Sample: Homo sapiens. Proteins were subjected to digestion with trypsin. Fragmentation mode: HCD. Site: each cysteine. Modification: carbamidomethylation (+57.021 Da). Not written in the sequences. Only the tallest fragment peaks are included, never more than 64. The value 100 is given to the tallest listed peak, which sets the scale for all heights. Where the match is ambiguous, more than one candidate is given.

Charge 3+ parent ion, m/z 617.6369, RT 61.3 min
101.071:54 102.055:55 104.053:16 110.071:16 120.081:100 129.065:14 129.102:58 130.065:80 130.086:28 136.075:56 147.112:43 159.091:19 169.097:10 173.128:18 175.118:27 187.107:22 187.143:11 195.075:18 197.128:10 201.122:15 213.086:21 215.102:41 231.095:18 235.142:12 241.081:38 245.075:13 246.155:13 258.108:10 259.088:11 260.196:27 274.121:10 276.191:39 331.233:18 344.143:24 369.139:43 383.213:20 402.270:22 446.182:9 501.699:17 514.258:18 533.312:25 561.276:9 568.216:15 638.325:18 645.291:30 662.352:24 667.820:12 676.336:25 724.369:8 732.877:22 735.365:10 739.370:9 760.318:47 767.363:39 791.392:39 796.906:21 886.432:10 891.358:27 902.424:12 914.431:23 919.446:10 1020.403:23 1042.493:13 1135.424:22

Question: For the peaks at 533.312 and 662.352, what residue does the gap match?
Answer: The gap equals 129.040 and corresponds to glutamate (E), which has a residue mass of 129.043.

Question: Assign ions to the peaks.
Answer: 147.11 y1+ +K; 260.20 y2+ +L; 331.23 y3+ +A; 402.27 y4+ +A; 533.31 y5+ +M; 662.35 y6+ +E; 791.39 y7+ +E; 919.45 y8+ +Q; 676.34 y11++ +REF; 732.88 y12++ +L; 796.91 y13++ +Q; 259.09 b2+ +EE; 129.10 y1-H2O+; 130.09 y1-NH3+; 902.42 y8-NH3+; 667.82 y11-NH3++; 724.37 y12-NH3++; 241.08 b2-H2O+; 369.14 b3-H2O+; 638.33 b5-H2O+; 767.36 b6-H2O+; 914.43 b7-H2O+; 1042.49 b8-H2O+; 102.06 a1+; 231.10 a2+; 258.11 EQ internal; 274.12 MAA internal; 561.28 REFQ internal; 101.07 imm(Q); 104.05 imm(M); 120.08 imm(F)

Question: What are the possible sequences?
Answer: EEQLREFQEEMAALK, 0.99

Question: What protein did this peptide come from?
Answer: Polyamine-modulated factor 1-binding protein 1 (PMFBP1, Q8TBY8), residues 840 to 854.

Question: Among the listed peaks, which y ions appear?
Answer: y1, y2, y3, y4, y5, y6, y7, y8, y11, y12 and y13.

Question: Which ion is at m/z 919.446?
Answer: m/z 919.446: y8+, the last 8 residues (QEEMAALK), charge 1+.

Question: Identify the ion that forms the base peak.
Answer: Peak m/z 120.081 -> imm(F): the immonium ion of phenylalanine.